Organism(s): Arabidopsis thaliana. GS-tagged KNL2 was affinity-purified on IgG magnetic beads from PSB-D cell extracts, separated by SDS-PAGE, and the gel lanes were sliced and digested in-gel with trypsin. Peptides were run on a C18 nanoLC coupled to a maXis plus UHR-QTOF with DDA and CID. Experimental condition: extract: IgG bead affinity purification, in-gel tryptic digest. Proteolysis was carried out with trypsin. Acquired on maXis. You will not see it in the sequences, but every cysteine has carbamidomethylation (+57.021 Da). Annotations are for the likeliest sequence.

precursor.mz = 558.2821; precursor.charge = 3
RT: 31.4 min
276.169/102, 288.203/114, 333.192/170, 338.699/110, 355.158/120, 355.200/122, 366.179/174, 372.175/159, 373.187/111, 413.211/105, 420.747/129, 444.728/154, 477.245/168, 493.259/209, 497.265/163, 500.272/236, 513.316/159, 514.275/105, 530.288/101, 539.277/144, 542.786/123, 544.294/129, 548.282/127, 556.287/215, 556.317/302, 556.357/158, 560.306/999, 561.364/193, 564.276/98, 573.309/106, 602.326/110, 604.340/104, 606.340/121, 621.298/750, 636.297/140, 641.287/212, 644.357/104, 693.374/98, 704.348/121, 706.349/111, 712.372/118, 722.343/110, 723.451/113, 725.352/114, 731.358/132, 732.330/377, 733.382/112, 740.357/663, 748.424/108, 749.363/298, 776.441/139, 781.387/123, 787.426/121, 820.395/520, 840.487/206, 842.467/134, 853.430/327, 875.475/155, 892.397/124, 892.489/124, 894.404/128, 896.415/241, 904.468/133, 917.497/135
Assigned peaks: 333.192 y2 +WK, 477.245 y4 +GS, 564.276 y5 +S, 621.298 y6 +G, 749.363 y7 +Q, 820.395 y8 +A, 641.287 b6, 740.357 b7 +V, 732.330 y7-17, 366.179 y7-18(2+), 355.158 b3-17, 722.343 b7-18, 355.200 internal EKP
Call: NEKPGDVLAQGSGSWK
P(correct): 99%
Modifications: none | Molecular formula: C72H113N21O25 | Error: +1.7 ppm | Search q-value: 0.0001 | Observed mass: 1671.824 Da